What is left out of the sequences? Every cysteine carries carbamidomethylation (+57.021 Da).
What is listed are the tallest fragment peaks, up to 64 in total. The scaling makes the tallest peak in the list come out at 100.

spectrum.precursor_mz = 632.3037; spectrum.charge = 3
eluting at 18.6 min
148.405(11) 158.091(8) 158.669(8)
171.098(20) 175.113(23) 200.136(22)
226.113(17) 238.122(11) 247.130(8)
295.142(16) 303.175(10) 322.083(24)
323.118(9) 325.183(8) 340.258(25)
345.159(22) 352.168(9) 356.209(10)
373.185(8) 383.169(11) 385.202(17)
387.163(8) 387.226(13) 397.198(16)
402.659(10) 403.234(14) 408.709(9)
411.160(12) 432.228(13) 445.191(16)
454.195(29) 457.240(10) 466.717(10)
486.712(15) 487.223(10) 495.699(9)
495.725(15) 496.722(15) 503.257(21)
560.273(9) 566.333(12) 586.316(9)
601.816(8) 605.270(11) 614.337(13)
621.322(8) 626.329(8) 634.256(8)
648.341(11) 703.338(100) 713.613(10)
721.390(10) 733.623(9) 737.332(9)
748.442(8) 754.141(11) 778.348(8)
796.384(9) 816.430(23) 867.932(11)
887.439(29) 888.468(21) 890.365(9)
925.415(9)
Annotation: 175.11 y1 +R | 432.23 y3 +WA | 503.26 y4 +A | 703.34 y6 +AE | 352.17 y6²⁺ | 816.43 y7 +I | 408.71 y7²⁺ | 887.44 y8 +A | 345.16 b3 +ALC | 605.27 b5 +M[Oxidation]L | 158.09 y1-NH3 | 890.37 b8-NH3 | 385.20 internal AIAE | 387.16 internal EAW
Ranked matches: {"ALCM[Oxidation]LSNTTAIAEAWAR": 0.99}
Elemental formula: C80H131N23O26S2
Monoisotopic mass: 1893.9077 Da
Matched intensity: 33%
Bond coverage: 8 of 16
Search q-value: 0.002
Order not fixed by the main ion series: A1-C3, M4-L5, S6-T9, A12-E13, W15-A16

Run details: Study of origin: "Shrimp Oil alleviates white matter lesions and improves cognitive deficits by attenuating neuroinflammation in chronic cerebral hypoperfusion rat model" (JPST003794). Experimental condition: organism: Rattus norvegicus; material: brain; group: 1A. The enzyme used for digestion was trypsin.